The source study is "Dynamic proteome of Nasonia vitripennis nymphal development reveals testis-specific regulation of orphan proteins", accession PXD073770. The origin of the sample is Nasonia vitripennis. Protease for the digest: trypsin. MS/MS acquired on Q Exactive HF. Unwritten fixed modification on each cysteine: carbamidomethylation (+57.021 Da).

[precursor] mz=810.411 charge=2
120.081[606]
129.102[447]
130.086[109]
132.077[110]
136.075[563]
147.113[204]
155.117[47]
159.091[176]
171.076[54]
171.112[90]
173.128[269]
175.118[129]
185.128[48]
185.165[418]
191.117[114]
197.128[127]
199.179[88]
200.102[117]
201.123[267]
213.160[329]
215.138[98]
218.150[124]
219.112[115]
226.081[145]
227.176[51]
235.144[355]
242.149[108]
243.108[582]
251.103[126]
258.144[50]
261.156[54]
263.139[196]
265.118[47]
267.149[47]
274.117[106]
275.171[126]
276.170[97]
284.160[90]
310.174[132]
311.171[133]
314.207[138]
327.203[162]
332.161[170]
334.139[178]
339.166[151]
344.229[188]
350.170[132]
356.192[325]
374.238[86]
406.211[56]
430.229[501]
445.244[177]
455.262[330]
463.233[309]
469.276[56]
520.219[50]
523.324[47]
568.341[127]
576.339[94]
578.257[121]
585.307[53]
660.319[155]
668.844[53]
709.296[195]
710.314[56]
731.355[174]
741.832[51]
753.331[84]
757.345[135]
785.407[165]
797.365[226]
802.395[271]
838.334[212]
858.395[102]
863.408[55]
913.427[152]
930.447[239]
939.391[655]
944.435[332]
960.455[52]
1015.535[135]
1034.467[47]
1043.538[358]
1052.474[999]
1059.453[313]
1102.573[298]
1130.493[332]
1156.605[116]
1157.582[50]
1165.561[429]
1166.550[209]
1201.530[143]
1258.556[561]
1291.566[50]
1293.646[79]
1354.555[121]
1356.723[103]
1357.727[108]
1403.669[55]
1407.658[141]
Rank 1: VINQILTEMDGMGAK, near certain
Monoisotopic mass: 1618.8059 Da
Matched intensity: 35%
Taxon: Nasonia vitripennis
Order taken from the database: V1-I2
Assigned peaks: y1 (147.11), y2 (218.15), y3 (275.17), y4 (406.21), y5 (463.23), y6 (578.26), y7 (709.30), y8 (838.33), y9 (939.39), y10 (1052.47), y11 (1165.56), y13 (1407.66), b2 (213.16), b3 (327.20), b4 (455.26), b5 (568.34), b10 (1157.58), y1-18 (129.10), y1-17 (130.09), y2-17 (201.12), y3-17 (258.14), y10-18 (1034.47), b3-17 (310.17), a2 (185.17), internal INQ (356.19), internal INQI (469.28)
Probable second peptide in the scan: YSIGAADFGEYICR/2 at m/z 811.36, with y1 (175.12), b2 (251.10), y6 (797.37), y8 (1059.45), y9 (1130.49), y10 (1201.53), y11 (1258.56)